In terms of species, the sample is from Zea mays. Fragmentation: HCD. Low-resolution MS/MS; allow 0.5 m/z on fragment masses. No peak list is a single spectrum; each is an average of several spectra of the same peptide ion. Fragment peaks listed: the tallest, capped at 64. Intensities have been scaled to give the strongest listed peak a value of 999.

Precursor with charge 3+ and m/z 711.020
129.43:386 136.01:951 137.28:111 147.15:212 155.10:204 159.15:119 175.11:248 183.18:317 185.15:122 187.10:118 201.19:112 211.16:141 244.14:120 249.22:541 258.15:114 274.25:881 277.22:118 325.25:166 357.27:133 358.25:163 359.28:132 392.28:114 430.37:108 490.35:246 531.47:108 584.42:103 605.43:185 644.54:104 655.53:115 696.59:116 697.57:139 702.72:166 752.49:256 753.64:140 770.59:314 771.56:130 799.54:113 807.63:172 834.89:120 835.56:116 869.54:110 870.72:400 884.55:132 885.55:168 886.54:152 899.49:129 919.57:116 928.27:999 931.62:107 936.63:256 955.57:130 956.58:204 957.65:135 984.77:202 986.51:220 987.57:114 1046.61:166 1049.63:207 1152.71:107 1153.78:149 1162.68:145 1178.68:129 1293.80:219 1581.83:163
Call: YLDAALRQDVSFFDTDVR
Conf.: very high, 99%
Modified residues: none
Elemental formula: C95H143N25O31
Share of listed intensity explained: 48%
Order not shown by the fragments: L6-Q8, T15-D16
Matched peaks: {"136.01": "Y immonium", "175.11": "y1", "249.22": "a2", "274.25": "y2", "277.22": "b2", "392.28": "b3", "490.35": "y4", "605.43": "y5", "752.49": "y6", "753.64": "y6 M+1", "799.54": "y13++", "834.89": "y14++", "870.72": "y15++", "899.49": "y7", "928.27": "y16++", "931.62": "b8", "984.77": "y17++", "986.51": "y8", "987.57": "y8 M+1", "1046.61": "b9"}